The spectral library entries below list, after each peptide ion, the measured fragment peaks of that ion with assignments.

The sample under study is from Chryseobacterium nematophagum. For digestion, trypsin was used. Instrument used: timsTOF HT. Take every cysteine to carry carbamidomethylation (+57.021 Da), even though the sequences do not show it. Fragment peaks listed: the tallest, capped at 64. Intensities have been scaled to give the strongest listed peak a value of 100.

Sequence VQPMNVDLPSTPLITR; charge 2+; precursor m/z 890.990
276.164 1 y2
343.144 4 int. PMN
442.215 4 int. PMNV
456.231 2 b4
539.234 2
557.229 2
557.242 6 int. PMNVD
570.273 2 b5
599.389 5 y5
624.325 1
642.323 1
652.311 2 b6-NH3
652.317 3
653.304 4
669.322 10
669.344 7 b6
768.346 1
768.412 2 y14-H2O++
787.472 2 y7
869.454 1 a8
880.430 3 b8-NH3
884.503 2
884.523 37 y8
892.963 2
897.450 5 b8
937.432 1
997.603 8 y9
1104.478 3
1112.628 11 y10
1211.696 4 y11
1325.744 6 y12
1537.821 2
1553.831 5 y14
1553.844 100
1663.896 1 y15-H2O
1665.858 1
1667.825 1
1681.901 4 y15
1718.892 1
1762.834 1
1763.910 2
1763.953 2
1763.992 1
1779.852 3
1779.895 7
1779.955 18
1781.812 1
1782.910 5
Assignment confidence: 99%

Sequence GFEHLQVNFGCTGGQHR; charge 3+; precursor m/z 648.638
443.208 5
471.199 13 b4
497.254 4 y4
498.258 5
554.283 35 y5
571.982 5
580.616 5
584.288 11 b5
601.301 6
612.625 5
637.293 4
637.307 6
642.993 5
643.961 5
655.328 30 y6
680.311 4
681.303 5
706.340 8
712.344 20 b6
722.377 5
754.385 6
764.377 5
800.372 4
806.427 5
811.410 25 b7
815.358 33 y7
858.429 5
872.378 46 y8
925.455 28 b8
925.459 10
1019.445 19 y9
1019.458 7
1029.440 5
1072.517 10 b9
1112.517 7 b10-NH3
1129.535 5 b10
1133.493 14 y10
1146.564 5
1189.587 5
1261.576 5
1283.682 4
1342.579 8
1360.616 7 y12
1419.787 8
1473.700 11 y13
1509.787 4
1610.762 8 y14
1610.776 8
1700.827 4
1715.846 4
1741.785 4
1743.916 8
1798.846 6
1815.936 4
1857.826 5
1909.849 6
1918.044 5
1925.864 25
1925.937 8
1941.784 11
1942.904 100
1945.044 42
1946.920 15
1947.009 8
Assignment confidence: 99%

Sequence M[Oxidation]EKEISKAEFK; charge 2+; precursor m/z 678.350
294.179 6 y2
341.216 5
345.177 4
405.176 4 b3
494.262 14 y4
502.749 4
534.222 7 b4
540.810 5
586.284 4
593.274 4
602.301 5
605.276 5
606.804 5
609.276 4
618.306 9
628.807 4
629.777 4
636.829 6
646.304 11
646.863 5
660.326 4
661.298 8
669.328 31
669.343 18 prec-H2O++
669.821 6
670.826 8
699.792 6
709.392 11 y6
748.341 5
804.373 5
805.408 10
822.466 9 y7
831.381 5
898.408 4
938.165 4
940.456 9
951.514 10 y8
985.458 4
985.465 7
985.470 15
1029.558 4
1062.511 8 b9
1069.527 7
1077.495 12
1079.512 7
1079.606 8 y9
1141.526 6
1181.588 12 a10
1207.636 7
1208.647 8 y10
1209.587 10 b10
1226.560 8
1227.585 8
1227.625 6
1243.605 4
1250.598 9
1263.663 10
1291.692 44
1337.715 5
1338.585 8
1338.686 9
1354.501 14
1355.631 100
1357.695 44
Assignment confidence: 99%